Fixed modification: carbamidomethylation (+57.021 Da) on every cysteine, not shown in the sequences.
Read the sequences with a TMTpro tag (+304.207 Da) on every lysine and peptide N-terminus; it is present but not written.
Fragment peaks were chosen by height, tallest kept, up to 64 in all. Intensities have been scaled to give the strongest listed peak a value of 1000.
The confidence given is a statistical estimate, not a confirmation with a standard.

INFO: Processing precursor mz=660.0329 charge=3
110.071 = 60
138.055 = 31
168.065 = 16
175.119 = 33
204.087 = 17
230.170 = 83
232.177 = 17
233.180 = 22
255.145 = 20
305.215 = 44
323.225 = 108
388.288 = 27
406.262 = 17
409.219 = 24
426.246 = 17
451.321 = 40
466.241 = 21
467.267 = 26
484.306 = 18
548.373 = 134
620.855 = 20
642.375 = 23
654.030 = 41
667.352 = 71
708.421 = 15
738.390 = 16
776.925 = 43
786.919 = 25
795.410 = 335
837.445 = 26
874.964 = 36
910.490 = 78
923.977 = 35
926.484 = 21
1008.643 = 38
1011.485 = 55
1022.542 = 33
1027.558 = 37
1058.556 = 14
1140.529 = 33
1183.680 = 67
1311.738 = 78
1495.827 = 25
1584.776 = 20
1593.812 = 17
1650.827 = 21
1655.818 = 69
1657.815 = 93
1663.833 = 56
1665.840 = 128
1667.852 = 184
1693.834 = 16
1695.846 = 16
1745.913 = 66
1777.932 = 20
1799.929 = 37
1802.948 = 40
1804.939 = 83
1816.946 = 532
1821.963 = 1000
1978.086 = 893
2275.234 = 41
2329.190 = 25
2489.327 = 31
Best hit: TKETDGAPSGPGPR
Reliability: 99%
Modifications: only the fixed ones; Elemental formula: C72[13C]14H142N20[15N]4O28; Calculated monoisotopic mass: 1977.0776 Da; Explained intensity: 36%; Backbone bonds with an ion: 9 of 13; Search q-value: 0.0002; Precursor neutral mass: 1977.077 Da; Residues the ladder does not order: T4-D5, P8-S9, P11-P13
Peak labels: 175.119 is y1, 255.145 is y2-NH3, 305.215 is whole tag, 406.262 is b1, 409.219 is y4-NH3, 426.246 is y4, 466.241 is y5-NH3, 484.306 is b3++, 620.855 is b6++, 654.030 is parent-H2O+++, 667.352 is y7, 738.390 is y8, 776.925 is b10++, 786.919 is y13++, 795.410 is y9, 1011.485 is y11, 1140.529 is y12, 1183.680 is b5, 1311.738 is b7, 1495.827 is b9, 1978.086 is parent

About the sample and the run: Sample species: Rattus norvegicus. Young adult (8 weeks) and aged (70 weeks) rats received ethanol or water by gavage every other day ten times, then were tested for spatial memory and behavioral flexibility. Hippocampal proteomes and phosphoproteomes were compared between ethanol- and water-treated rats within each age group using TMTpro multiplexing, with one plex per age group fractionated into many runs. The sample: material: hippocampus; time: young adult (8 weeks old at start); tmt mix: ethanol gavage and water gavage rats; fraction: 1. Enzyme: trypsin. Measurements were performed with Q Exactive HF as the instrument.